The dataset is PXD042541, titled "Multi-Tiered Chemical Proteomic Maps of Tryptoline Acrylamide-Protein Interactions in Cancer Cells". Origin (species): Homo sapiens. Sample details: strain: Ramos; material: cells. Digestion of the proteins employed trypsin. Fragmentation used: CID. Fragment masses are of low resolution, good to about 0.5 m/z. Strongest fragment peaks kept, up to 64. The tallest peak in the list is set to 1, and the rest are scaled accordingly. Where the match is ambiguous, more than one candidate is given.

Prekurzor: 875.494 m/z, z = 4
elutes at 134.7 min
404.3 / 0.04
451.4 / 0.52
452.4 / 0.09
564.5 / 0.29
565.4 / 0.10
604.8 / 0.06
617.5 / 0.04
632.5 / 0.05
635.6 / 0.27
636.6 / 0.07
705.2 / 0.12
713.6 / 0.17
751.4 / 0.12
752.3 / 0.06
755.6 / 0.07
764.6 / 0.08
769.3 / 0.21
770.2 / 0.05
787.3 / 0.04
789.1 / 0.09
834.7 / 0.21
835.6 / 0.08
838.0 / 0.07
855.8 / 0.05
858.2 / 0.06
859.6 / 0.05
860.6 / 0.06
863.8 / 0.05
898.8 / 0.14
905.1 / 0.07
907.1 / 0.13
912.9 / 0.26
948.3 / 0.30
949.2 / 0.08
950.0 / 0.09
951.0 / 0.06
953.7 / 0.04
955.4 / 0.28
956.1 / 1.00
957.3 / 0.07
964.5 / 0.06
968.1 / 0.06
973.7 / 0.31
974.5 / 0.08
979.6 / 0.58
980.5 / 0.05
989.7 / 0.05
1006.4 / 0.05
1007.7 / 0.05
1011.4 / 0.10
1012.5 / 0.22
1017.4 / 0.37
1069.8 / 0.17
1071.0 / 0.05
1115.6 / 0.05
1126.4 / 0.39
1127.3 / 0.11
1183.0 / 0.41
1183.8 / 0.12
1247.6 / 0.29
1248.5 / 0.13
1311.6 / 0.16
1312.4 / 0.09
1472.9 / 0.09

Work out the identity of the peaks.
451.4,y1+ +K[+304.2071]
564.5,y2+ +L
635.6,y3+ +A
764.6,y4+ +E
404.3,b1+ +[+304.2071]-V
705.2,b7++
769.3,b8++ +Q
834.7,b9++ +M
898.8,b10++ +Q
948.3,b11++ +V
1012.5,b12++ +Q
1069.8,b13++ +D
1126.4,b14++ +I
1183.0,b15++ +L
1247.6,b16++ +E
1311.6,b17++ +Q
617.5,y3-H2O+
860.6,y5-H2O+
452.4,y1+ iso1
565.4,y2+ iso1
636.6,y3+ iso1

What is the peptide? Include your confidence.
[+304.2071]-VNK[+304.2071]EESLQMQVQDILEQNEALK[+304.2071]
Estimated confidence: confident, 99%

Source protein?
Kinectin (KTN1, Q86UP2), residues 561 to 582.

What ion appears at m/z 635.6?
Peak at m/z 635.6, assigned y3+: the last 3 residues (ALK), charge 1+.

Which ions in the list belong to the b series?
b1, b7, b8, b9, b10, b11, b12, b13, b14, b15, b16 and b17.